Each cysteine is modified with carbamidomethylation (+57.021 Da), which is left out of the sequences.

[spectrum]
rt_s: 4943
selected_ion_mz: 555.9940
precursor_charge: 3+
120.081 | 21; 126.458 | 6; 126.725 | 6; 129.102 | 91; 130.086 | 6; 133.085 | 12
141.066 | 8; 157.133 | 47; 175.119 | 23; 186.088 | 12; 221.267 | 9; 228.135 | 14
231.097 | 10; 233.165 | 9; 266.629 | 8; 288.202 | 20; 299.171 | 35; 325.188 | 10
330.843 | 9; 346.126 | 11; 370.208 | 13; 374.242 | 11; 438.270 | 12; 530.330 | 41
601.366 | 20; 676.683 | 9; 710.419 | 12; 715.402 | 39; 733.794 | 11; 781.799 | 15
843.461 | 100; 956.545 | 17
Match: ALNALNIIGANALELR, probability 50% or ALNALNLLGANALELR, probability 50%
Annotated peaks under the best match:
175.119: y1 +R
288.202: y2 +L
530.330: y4 +LE
601.366: y5 +A
715.402: y6 +N
843.461: y8 +GA
956.545: y9 +I
299.171: b3 +ALN
370.208: b4 +A
710.419: b7 +LNI
157.133: a2
186.088: internal-NA
228.135: internal-LN

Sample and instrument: Enzyme: trypsin.